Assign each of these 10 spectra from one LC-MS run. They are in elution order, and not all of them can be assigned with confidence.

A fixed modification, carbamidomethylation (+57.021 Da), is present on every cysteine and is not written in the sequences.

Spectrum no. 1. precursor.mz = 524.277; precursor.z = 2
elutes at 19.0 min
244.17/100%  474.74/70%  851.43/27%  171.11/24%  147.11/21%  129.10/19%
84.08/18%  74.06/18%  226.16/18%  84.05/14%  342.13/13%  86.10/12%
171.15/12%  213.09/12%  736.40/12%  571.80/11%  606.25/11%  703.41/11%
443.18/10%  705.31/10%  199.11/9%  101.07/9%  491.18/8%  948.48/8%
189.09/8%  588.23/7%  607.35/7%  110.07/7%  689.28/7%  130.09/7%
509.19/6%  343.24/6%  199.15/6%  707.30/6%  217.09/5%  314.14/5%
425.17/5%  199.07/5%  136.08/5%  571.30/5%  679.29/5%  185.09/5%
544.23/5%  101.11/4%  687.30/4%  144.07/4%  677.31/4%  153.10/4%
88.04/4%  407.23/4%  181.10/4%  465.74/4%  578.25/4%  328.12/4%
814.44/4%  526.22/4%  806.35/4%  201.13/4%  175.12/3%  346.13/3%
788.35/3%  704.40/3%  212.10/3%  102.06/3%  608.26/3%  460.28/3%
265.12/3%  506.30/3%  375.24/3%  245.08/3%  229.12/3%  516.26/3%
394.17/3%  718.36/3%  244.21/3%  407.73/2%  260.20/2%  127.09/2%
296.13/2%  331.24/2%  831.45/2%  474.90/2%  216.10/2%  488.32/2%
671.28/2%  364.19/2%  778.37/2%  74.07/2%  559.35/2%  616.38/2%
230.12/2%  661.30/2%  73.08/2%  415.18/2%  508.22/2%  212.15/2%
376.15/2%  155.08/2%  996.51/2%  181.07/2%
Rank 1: SPEEFPTLK (0.60)
What each peak is: 147.11 y1, 260.20 y2, 185.09 b2, 314.14 b3, 443.18 b4, 687.30 b6, 788.35 b7, 129.10 y1-H2O, 130.09 y1-NH3, 343.24 y3-H2O, 296.13 b3-H2O, 425.17 b4-H2O, 74.06 immonium T, 84.05 immonium E-H2O, 84.08 immonium K-NH3, 86.10 immonium L/I, 101.11 immonium K, 102.06 immonium E

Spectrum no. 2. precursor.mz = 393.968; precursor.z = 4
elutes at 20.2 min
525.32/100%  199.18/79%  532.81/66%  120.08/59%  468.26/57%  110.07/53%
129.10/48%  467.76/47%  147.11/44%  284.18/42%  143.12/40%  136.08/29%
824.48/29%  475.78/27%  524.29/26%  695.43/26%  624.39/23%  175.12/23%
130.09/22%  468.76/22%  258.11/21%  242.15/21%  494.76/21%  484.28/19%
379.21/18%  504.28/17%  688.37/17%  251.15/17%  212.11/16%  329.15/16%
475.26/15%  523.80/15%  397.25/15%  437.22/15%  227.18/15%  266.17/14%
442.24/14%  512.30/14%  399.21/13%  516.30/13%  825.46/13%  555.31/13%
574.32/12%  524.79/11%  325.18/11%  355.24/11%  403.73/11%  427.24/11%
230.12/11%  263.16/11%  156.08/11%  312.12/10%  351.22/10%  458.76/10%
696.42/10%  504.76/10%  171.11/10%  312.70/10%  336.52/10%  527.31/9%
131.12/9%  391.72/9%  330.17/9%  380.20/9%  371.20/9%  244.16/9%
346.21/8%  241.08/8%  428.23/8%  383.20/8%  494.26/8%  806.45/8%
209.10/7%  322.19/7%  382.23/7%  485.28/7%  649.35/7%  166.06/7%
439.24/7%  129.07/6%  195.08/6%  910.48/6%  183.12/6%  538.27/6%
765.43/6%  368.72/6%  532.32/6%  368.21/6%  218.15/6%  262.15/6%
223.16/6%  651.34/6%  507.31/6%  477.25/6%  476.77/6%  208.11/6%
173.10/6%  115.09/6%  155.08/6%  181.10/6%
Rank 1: QPTAGLQDLHIHSR (0.85)
Elemental formula: C67H109N23O21 | Intensity explained: 11% | Specificity: one end was not made by the enzyme
What each peak is: 175.12 y1, 262.15 y2, 399.21 y3, 512.30 y4, 649.35 y5, 325.18 y5²⁺, 439.24 y7²⁺, 494.26 y8-H2O²⁺, 494.76 y8-NH3²⁺, 208.11 b2-H2O, 437.22 b5-H2O, 110.07 immonium H

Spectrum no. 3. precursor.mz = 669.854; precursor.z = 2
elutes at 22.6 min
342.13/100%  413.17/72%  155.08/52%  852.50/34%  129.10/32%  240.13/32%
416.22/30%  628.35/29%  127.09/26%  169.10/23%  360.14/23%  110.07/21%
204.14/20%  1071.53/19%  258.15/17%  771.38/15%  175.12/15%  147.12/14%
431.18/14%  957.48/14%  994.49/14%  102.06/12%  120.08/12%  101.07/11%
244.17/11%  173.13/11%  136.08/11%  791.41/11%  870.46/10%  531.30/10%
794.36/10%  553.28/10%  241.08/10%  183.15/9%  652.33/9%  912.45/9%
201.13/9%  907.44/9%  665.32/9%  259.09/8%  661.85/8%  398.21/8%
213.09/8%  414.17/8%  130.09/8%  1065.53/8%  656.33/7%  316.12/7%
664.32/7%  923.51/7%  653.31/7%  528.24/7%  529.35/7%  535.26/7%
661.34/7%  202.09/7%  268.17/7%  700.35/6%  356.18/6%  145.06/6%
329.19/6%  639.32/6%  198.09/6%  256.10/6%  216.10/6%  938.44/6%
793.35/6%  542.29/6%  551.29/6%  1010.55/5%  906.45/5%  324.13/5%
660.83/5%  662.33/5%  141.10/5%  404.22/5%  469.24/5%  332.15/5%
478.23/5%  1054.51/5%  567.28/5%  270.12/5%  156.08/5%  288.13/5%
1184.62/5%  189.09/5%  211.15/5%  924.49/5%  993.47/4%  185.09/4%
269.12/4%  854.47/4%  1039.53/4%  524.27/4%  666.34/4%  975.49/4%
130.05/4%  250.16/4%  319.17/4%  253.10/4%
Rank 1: GPINSVAFHPDGK (0.99)
Elemental formula: C60H91N17O18 | Intensity explained: 32% | Specificity: one end was not made by the enzyme
What each peak is: 147.12 y1, 204.14 y2, 319.17 y3, 416.22 y4, 553.28 y5, 700.35 y6, 771.38 y7, 870.46 y8, 957.48 y9, 1071.53 y10, 1184.62 y11, 155.08 b2, 268.17 b3, 469.24 b5, 129.10 y1-H2O, 130.09 y1-NH3, 398.21 y4-H2O, 535.26 y5-H2O, 1054.51 y10-NH3, 250.16 b3-H2O, 551.29 b6-NH3, 906.45 b9-NH3, 127.09 a2, 661.34 precursor-NH3²⁺, 356.18 int(AFH), 110.07 immonium H, 120.08 immonium F, 156.08 b2+i, 661.85 precursor-NH3²⁺+i

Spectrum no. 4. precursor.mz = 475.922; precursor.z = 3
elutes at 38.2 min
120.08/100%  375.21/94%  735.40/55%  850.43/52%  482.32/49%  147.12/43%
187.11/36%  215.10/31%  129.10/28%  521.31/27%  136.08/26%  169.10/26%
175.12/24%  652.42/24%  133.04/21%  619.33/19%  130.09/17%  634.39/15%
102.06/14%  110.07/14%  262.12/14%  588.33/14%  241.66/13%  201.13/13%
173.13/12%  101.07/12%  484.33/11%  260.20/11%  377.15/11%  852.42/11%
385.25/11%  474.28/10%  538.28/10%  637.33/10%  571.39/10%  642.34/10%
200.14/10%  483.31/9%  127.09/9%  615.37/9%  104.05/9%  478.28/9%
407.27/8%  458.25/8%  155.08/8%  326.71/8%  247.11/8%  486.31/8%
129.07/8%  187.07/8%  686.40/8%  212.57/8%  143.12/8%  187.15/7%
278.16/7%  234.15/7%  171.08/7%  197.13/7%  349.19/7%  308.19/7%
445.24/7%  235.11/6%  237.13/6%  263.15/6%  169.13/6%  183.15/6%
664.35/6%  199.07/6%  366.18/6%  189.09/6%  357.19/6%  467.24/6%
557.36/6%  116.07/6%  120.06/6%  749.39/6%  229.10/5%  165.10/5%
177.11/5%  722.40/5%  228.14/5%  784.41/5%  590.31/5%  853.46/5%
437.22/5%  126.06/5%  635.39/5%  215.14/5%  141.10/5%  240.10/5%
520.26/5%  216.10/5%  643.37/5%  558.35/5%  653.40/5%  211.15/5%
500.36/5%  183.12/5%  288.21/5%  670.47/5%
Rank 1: EVHATVFCPPLR (0.90)
Elemental formula: C64H100N18O17S | Intensity explained: 24% | Specificity: one end was not made by the enzyme
What each peak is: 175.12 y1, 288.21 y2, 482.32 y4, 241.66 y4²⁺, 642.34 y5, 366.18 b3, 437.22 b4, 784.41 b7, 590.31 y10-H2O²⁺, 520.26 b5-H2O, 619.33 b6-H2O, 102.06 a1, 201.13 a2, 110.07 immonium H, 120.08 immonium F, 133.04 immonium C(cam)

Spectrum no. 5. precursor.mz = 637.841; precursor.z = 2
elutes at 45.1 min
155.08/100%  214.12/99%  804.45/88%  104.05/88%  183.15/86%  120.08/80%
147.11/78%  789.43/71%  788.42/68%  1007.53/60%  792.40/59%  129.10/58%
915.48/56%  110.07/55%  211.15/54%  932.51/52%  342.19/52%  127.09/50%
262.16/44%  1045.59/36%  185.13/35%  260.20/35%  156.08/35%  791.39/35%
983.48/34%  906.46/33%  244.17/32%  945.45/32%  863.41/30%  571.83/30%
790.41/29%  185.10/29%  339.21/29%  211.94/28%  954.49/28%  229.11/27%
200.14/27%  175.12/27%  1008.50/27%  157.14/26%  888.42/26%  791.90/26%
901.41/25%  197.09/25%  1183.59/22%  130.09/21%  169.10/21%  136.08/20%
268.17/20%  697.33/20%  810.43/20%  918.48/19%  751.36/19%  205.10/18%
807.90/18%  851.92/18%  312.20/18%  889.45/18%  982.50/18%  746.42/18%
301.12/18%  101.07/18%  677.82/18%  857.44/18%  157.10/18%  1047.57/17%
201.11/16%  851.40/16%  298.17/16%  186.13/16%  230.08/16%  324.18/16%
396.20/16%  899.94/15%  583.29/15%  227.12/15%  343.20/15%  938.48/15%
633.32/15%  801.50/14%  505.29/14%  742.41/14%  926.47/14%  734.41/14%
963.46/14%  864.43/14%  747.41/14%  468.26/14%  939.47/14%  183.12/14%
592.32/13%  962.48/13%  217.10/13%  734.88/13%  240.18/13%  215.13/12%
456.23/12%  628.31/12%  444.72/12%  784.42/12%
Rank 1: GPITCLQFNPK (0.85)
Elemental formula: C57H91N15O16S | Intensity explained: 20% | Specificity: one end was not made by the enzyme
What each peak is: 147.11 y1, 244.17 y2, 746.42 y6, 906.46 y7, 1007.53 y8, 155.08 b2, 268.17 b3, 129.10 y1-H2O, 130.09 y1-NH3, 127.09 a2, 240.18 a3, 101.07 immonium Q, 120.08 immonium F

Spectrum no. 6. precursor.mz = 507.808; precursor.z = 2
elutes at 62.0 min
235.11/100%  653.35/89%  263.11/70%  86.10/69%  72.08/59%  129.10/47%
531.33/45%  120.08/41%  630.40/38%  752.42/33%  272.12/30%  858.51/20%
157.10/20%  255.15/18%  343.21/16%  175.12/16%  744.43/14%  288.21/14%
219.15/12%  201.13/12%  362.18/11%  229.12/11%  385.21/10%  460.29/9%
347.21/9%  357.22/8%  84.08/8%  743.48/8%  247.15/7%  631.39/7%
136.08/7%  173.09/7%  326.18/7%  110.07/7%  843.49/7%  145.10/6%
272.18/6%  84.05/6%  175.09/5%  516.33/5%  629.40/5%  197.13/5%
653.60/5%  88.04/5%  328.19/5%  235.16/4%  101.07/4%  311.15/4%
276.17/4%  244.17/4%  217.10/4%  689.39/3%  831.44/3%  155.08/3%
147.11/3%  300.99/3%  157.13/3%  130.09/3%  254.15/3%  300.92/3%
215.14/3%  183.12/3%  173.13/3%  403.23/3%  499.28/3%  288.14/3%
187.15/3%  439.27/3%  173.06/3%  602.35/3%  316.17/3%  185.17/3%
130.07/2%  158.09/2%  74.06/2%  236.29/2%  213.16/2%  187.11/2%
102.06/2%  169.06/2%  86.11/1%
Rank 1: GVDLVALATR (0.99)
Elemental formula: C44H79N13O14 | Intensity explained: 39% | Specificity: one end was not made by the enzyme
What each peak is: 175.12 y1, 276.17 y2, 347.21 y3, 460.29 y4, 531.33 y5, 630.40 y6, 743.48 y7, 858.51 y8, 157.10 b2, 272.12 b3, 385.21 b4, 158.09 y1-NH3, 129.10 a2, 357.22 a4, 328.19 int(VDL), 72.08 immonium V, 74.06 immonium T, 86.10 immonium L/I, 88.04 immonium D

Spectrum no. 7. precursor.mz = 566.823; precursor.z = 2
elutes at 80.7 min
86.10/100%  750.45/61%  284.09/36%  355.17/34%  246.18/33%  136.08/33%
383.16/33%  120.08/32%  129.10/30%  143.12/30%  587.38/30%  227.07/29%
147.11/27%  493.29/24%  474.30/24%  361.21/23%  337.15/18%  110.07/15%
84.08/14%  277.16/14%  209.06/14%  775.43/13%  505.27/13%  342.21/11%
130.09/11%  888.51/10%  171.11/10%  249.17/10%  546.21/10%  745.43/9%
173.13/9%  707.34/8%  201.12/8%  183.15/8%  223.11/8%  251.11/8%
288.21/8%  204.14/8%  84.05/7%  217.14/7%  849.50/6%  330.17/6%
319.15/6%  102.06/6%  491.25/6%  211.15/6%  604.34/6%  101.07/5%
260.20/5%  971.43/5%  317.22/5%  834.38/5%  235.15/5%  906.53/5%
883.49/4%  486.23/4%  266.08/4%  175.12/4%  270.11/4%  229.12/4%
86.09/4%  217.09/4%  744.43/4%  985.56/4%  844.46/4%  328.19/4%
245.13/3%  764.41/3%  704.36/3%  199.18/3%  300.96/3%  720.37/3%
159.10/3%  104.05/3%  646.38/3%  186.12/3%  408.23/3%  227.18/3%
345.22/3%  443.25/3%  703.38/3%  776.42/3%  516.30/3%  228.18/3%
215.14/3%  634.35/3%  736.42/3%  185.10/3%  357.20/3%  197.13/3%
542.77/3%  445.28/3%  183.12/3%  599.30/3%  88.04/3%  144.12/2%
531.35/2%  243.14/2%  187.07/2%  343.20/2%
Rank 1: FPLEDTLLGK (0.95)
Elemental formula: C53H85N11O16 | Intensity explained: 31% | Specificity: one end was not made by the enzyme
What each peak is: 147.11 y1, 204.14 y2, 317.22 y3, 531.35 y5, 646.38 y6, 775.43 y7, 888.51 y8, 985.56 y9, 493.29 y9²⁺, 245.13 b2, 129.10 y1-H2O, 130.09 y1-NH3, 186.12 y2-H2O, 217.14 a2, 330.17 int(DTL), 443.25 int(DTLL), 84.05 immonium E-H2O, 84.08 immonium K-NH3, 86.10 immonium L/I, 88.04 immonium D, 102.06 immonium E, 120.08 immonium F

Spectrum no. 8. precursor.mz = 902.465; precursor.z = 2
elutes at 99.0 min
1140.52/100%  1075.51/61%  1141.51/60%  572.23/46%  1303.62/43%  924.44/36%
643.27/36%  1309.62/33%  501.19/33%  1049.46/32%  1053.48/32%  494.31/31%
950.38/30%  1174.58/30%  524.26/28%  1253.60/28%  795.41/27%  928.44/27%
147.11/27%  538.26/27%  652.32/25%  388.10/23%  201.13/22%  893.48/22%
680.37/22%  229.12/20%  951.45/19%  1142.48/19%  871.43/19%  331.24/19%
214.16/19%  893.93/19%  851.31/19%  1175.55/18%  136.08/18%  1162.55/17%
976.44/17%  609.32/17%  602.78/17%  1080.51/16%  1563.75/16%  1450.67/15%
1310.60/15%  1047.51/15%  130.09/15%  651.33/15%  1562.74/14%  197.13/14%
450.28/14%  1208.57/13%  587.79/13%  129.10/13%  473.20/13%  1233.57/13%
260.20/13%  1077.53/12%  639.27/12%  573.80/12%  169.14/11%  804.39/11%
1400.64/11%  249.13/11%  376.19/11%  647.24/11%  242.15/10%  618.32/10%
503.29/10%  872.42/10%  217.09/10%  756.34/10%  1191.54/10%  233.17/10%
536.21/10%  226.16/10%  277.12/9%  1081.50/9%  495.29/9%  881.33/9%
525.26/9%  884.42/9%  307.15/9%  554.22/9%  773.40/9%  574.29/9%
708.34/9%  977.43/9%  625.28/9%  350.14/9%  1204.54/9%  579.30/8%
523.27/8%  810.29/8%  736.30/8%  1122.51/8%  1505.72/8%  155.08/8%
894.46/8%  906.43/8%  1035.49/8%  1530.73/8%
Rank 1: QLGPVTQEFWDNLEK (0.90)
Elemental formula: C82H122N20O26 | Intensity explained: 16% | Specificity: one end was not made by the enzyme
What each peak is: 147.11 y1, 503.29 y4, 618.32 y5, 804.39 y6, 951.45 y7, 1080.51 y8, 1208.57 y9, 1309.62 y10, 1505.72 y12, 1562.74 y13, 242.15 b2, 495.29 b5, 129.10 y1-H2O, 130.09 y1-NH3, 1191.54 y9-NH3, 579.30 b6-NH3, 214.16 a2, 893.93 precursor-NH3²⁺, 1563.75 y13+i

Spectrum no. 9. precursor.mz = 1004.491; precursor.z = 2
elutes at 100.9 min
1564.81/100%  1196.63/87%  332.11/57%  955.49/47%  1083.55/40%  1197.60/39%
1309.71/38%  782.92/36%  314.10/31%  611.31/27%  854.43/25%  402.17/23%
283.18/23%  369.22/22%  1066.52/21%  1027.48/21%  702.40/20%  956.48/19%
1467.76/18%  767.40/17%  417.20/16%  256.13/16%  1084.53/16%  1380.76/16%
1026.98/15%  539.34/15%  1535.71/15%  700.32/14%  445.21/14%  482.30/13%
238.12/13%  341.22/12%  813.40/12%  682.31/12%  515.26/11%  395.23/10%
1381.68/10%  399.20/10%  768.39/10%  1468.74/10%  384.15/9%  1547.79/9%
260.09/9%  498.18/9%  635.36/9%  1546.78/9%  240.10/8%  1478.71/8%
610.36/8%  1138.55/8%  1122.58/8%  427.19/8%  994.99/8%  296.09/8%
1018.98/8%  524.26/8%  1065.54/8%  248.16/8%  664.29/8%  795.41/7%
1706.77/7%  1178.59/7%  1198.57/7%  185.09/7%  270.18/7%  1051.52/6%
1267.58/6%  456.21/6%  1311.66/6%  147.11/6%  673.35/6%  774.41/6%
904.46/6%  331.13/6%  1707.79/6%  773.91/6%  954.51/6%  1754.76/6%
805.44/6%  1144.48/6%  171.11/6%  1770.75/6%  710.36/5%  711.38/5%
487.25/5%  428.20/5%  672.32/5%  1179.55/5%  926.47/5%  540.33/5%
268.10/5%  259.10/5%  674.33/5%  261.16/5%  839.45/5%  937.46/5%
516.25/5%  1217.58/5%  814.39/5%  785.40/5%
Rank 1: GMGNIGPAGMGMEGIGFGINK (0.60)
What each peak is: 147.11 y1, 261.16 y2, 635.36 y6, 1065.54 y10, 1122.58 y11, 1381.68 y14, 1478.71 y15, 1535.71 y16, 768.39 y16²⁺, 524.26 y10-H2O²⁺

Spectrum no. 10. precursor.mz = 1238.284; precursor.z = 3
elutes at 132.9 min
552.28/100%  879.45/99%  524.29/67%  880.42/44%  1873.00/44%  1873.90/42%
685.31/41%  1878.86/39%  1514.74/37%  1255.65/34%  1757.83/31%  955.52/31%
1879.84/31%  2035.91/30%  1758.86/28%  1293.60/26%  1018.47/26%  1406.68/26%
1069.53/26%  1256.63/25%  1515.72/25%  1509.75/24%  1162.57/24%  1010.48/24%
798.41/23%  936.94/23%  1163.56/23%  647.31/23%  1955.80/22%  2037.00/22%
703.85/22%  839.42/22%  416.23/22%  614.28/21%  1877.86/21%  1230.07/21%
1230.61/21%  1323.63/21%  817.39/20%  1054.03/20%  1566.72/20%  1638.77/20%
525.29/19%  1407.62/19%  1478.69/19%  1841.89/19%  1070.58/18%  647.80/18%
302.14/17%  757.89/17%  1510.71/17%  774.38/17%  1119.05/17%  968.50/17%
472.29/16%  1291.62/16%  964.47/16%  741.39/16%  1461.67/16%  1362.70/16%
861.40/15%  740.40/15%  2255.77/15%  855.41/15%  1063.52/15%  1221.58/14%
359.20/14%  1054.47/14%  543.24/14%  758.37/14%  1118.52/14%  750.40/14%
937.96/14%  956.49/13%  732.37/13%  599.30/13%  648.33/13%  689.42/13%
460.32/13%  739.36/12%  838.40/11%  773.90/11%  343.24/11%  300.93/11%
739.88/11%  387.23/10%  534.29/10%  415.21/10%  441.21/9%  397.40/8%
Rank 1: SVDLHPTEPWMLASLYN[Deamidated]GSVCVWNHETQTLVK (0.55); alternatively SVDLHPTEPWMLASLYNGSVCVWN[Deamidated]HETQTLVK (0.15)
What each peak is (top candidate): 460.32 y4, 689.42 y6, 955.52 y8, 1255.65 y10, 1514.74 y12, 757.89 y12²⁺, 1757.83 y15, 879.45 y15²⁺, 936.94 y16²⁺, 2035.91 y17, 1018.47 y17²⁺, 1118.52 y19²⁺, 302.14 b3, 552.28 b5, 1162.57 b10, 1293.60 b11, 647.31 b11²⁺, 1406.68 b12, 703.85 b12²⁺, 739.36 b13²⁺, 839.42 b15²⁺, 798.41 y13-H2O²⁺, 732.37 b7-H2O, 861.40 b8-H2O, 599.30 int(PWMLA)

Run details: The sample material stems from Homo sapiens. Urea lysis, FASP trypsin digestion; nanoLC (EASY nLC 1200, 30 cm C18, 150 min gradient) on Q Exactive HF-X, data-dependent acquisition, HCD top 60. Conditions of this sample: strain: HK-2; material: cells; treatment: sodium oxalate. Proteins were digested with trypsin. Fragmentation technique: HCD.